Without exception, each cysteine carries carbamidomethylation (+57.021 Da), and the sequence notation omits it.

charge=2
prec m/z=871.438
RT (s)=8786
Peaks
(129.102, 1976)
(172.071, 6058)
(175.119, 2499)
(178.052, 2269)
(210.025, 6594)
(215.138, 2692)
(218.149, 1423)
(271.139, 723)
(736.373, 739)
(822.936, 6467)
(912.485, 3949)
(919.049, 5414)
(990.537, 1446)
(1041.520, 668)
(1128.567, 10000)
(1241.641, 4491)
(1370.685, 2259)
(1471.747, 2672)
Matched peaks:
ion	m/z
y1	175.12
y7	912.49
y8	1041.52
y9	1128.57
y10	1241.64
y11	1370.69
y12	1471.75
y12++	736.37
b2	172.07
b3	271.14
Match: GNVTELSEFEYGKLR
Confidence: 0.99
Other candidates: -
Matched intensity: 55%
Source protein: Uncharacterized protein (PP_3699, Q88GM2)
Location: 317-331
Taxon: Pseudomonas putida
Precursor neutral mass: 1740.861 Da
Stretches of unproven order: G1-N2, F9-L14

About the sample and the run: Organism(s): Pseudomonas putida KT2440. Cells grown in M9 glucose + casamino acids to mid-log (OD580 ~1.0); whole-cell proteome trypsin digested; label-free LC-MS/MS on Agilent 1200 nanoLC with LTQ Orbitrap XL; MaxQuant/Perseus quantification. Conditions of this sample: strain: PaW85 (KT2440 isogenic); material: whole cells; genotype: rluA deletion; medium: M9 glucose + casamino acids; time: mid-log phase. Proteolysis was carried out with trypsin. Measurements were performed with LTQ Orbitrap XL as the instrument.